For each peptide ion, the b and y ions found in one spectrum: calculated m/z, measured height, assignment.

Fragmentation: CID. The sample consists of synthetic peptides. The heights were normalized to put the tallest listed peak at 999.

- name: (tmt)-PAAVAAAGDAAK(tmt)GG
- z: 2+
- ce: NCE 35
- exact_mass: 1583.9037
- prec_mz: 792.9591
	[327.223:10] <b1>
	[398.260:210] <b2>
	[402.724:10] <y7++>
	[469.297:460] <b3>
	[473.761:20] <y9++>
	[490.319:160] <y3>
	[558.814:40] <y11++>
	[561.356:170] <y4>
	[568.366:539] <b4>
	[594.333:20] <y12++>
	[629.851:30] <y13++>
	[632.393:799] <y5>
	[639.403:509] <b5>
	[710.440:480] <b6>
	[726.932:999] <b12++>
	[747.420:180] <y6>
	[755.443:739] <b13++>
	[781.477:270] <b7>
	[804.441:300] <y7>
	[838.498:120] <b8>
	[875.478:350] <y8>
	[946.516:360] <y9>
	[953.525:539] <b9>
	[1017.553:529] <y10>
	[1024.562:80] <b10>
	[1095.600:100] <b11>
	[1116.621:240] <y11>
	[1187.658:120] <y12>
	[1258.695:50] <y13>
//

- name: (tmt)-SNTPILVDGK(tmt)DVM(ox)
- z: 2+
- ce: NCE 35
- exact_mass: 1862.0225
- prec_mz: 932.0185
	[431.245:43] <b2>
	[504.765:43] <y7++>
	[532.293:130] <b3>
	[742.430:217] <b5>
	[794.428:391] <y5>
	[799.961:999] <b11++>
	[849.496:521] <b12++>
	[855.514:130] <b6>
	[909.455:130] <y6>
	[954.582:87] <b7>
	[1008.523:43] <y7>
	[1069.609:521] <b8>
	[1121.607:43] <y8>
	[1234.691:43] <y9>
	[1331.744:87] <y10>
//

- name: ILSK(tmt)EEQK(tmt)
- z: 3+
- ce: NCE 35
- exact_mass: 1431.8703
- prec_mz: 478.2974
	[188.642:10] <y1++>
	[227.175:124] <b2>
	[252.671:72] <y2++>
	[314.207:62] <b3>
	[317.192:10] <y3++>
	[336.236:41] <b4++>
	[376.276:299] <y1>
	[381.713:41] <y4++>
	[400.758:113] <b5++>
	[465.279:247] <b6++>
	[504.334:402] <y2>
	[529.308:124] <b7++>
	[560.342:175] <y5++>
	[603.858:999] <y6++>
	[633.377:124] <y3>
	[660.400:21] <y7++>
	[671.465:31] <b4>
	[762.419:62] <y4>
	[800.508:93] <b5>
//

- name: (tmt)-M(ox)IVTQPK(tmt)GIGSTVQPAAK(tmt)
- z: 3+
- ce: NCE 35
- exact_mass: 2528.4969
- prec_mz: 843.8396
	[376.276:125] <y1>
	[615.403:999] <y4>
	[690.406:375] <b4>
	[721.944:250] <b9++>
	[743.461:250] <y5>
	[808.001:125] <y12++>
	[818.464:125] <b5>
	[856.527:749] <y13++>
	[894.029:375] <b13++>
	[920.556:125] <y14++>
	[958.058:749] <b14++>
	[971.080:375] <y15++>
	[1020.615:375] <y16++>
	[1077.156:375] <y17++>
	[1087.631:375] <y9>
//